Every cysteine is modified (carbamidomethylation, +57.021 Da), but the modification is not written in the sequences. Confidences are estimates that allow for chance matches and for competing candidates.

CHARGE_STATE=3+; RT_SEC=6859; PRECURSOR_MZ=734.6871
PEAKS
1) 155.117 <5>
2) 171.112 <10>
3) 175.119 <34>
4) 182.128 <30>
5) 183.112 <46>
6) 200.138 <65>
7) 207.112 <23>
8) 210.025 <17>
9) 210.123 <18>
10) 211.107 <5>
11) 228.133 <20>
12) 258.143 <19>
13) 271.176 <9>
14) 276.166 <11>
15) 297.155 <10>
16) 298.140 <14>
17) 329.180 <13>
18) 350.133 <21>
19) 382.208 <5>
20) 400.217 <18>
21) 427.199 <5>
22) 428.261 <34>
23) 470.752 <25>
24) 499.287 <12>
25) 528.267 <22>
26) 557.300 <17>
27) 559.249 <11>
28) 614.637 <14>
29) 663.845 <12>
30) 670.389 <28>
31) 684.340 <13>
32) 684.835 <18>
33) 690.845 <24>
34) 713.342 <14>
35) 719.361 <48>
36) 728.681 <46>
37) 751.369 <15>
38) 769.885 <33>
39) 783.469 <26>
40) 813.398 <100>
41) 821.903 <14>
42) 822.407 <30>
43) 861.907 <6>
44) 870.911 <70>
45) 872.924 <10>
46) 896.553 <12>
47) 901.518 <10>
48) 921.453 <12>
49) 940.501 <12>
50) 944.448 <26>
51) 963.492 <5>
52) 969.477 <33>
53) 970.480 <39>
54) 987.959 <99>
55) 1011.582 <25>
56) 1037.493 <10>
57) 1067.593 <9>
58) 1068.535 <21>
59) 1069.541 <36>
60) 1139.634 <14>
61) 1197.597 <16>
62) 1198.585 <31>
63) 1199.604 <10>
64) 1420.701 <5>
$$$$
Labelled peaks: y1 at 175.119 | a2 at 200.138 | b2-H2O at 210.123 | b2-NH3 at 211.107 | b2 at 228.133 | b3-H2O at 297.155 | b3-NH3 at 298.140 | internal-SFD at 350.133 | y7++ at 470.752 | y8++ at 528.267 | b5-H2O at 559.249 | y11++ at 690.845 | y12++ at 719.361 | prec-H2O+++ at 728.681 | y13++ at 769.885 | y14++ at 813.398 | y15-H2O++ at 861.907 | y15++ at 870.911 | y7 at 940.501 | y16++ at 944.448 | y17++ at 987.959 | y18++ at 1037.493 | y12-NH3 at 1420.701
Assignment: QVSFDSTGPLDDEGRFLYR
ID confidence: about even, 50%
Close rivals: QVSFDSTGPIDDEGRFLYR [about even, 50%]

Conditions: Sample: Pseudomonas aeruginosa PAO1. Sample details: strain: PAO1; material: cell lysate; medium: iron-starvation medium. Enzymatic digestion was performed using trypsin. The instrument used was Q Exactive.